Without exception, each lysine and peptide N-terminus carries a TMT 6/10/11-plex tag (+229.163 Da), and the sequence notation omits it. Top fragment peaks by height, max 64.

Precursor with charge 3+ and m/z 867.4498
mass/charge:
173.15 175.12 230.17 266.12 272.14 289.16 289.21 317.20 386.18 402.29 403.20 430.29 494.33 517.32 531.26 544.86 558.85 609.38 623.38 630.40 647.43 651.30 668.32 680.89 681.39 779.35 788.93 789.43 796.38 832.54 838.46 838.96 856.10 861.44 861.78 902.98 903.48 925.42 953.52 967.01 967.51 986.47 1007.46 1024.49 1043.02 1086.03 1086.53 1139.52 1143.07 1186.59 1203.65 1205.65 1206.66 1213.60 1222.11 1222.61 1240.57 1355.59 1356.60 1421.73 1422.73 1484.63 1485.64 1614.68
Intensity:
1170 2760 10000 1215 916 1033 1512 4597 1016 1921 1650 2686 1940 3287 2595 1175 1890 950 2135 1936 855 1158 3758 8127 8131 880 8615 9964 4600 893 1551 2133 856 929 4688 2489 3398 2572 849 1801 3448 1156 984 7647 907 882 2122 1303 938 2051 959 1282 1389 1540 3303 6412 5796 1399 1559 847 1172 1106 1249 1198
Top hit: SISLKEEDTDVEQHQNNR
Estimated probability: 99%
PTMs: only the fixed ones
Formula: C102[13C]8H180N30[15N]2O40
Calculated mass: 2599.3244 Da
Share of listed intensity explained: 82%
Backbone bonds with an ion: 17 of 17
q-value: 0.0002
Protein match: LD30155p (lost, Q9VN21)
Residues: 277-294
Order not shown by the fragments: none
Labelled peaks:
m/z 175.12: y1
m/z 230.17: tag ion
m/z 266.12: int QH
m/z 272.14: y2-NH3
m/z 289.16: y2
m/z 289.21: a1
m/z 317.20: b1
m/z 386.18: y3-NH3
m/z 402.29: a2
m/z 403.20: y3
m/z 430.29: b2
m/z 494.33: b5²⁺
m/z 517.32: b3
m/z 531.26: y4
m/z 558.85: b6²⁺
m/z 623.38: b7²⁺
m/z 630.40: b4
m/z 651.30: y5-NH3
m/z 668.32: y5
m/z 680.89: b8²⁺
m/z 681.39: b8²⁺ iso1
m/z 779.35: y6-NH3
m/z 788.93: b10²⁺
m/z 789.43: b10²⁺ iso1
m/z 796.38: y6
m/z 838.46: b11²⁺
m/z 838.96: b11²⁺ iso1
m/z 861.44: precursor-H2O³⁺
m/z 861.78: precursor-NH3³⁺
m/z 902.98: b12²⁺
m/z 903.48: b12²⁺ iso1
m/z 925.42: y7
m/z 967.01: b13²⁺
m/z 967.51: b13²⁺ iso1
m/z 1007.46: y8-NH3
m/z 1024.49: y8
m/z 1086.03: y16²⁺
m/z 1086.53: y16²⁺ iso1
m/z 1139.52: y9
m/z 1240.57: y10
m/z 1355.59: y11
m/z 1356.60: y11 iso1
m/z 1484.63: y12
m/z 1485.64: y12 iso1

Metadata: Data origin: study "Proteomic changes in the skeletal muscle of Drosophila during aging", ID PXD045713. organism=Drosophila melanogaster. The study asks how the skeletal muscle proteome of Drosophila changes with age, as part of work on the ubiquitin-conjugating enzyme UBE2D/eff in proteostasis. Thoraces from young (1-week) and old (8-week) male w1118 flies (5 biological replicates each) were TMT-labelled, pooled and fractionated, so every run holds all samples. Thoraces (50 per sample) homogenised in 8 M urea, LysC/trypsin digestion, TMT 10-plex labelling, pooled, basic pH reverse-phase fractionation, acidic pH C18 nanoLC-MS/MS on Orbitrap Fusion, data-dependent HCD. Sample details: run type: fraction series; strain: w1118; material: thorax (skeletal muscle), male; mixed conditions: age 1 week and 8 weeks; fraction: 12. Proteins were cut into peptides with trypsin. Note that the data were acquired on Orbitrap Fusion with HCD fragmentation.